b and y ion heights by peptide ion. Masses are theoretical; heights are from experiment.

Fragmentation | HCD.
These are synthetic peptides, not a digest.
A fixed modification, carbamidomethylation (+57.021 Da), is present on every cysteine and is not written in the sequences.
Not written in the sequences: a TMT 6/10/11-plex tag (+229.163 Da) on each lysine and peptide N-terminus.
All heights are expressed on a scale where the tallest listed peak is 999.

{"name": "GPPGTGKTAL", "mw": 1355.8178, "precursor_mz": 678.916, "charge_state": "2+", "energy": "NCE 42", "masses": [287.192,384.244,487.298,527.326,535.824,538.319,577.850,613.369,639.366,661.445,696.388,718.466,819.514,876.535,973.588,1053.646,1070.641,1154.693], "heights": [999,260,150,160,220,100,110,90,80,70,60,160,80,120,290,20,310,10], "assignment": ["b1","b2","y8++","b7++","y9++","b4","b8++","b9++","b5","y4","b6","y5","y6","y7","y8","b7","y9","b8"]}

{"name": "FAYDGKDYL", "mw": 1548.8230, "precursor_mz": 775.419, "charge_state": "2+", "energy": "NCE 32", "masses": [377.239,448.276,570.826,611.339,628.340,709.871,726.366,767.450,783.387,824.472,939.498,1102.562,1173.599], "heights": [270,210,100,90,999,150,519,70,20,509,80,120,160], "assignment": ["b1","b2","b6++","b3","b7++","b8++","b4","y4","b5","y5","y6","y7","y8"]}

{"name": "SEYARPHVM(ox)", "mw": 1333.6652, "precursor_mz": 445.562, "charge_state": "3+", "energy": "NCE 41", "masses": [166.053,265.122,317.202,418.727,446.245,467.253,535.783,609.308,680.345,726.372,836.446,933.499], "heights": [669,130,320,549,999,340,350,629,380,60,50,90], "assignment": ["y1","y2","b1","b5++","b2","b6++","b7++","b3","b4","y6","b5","b6"]}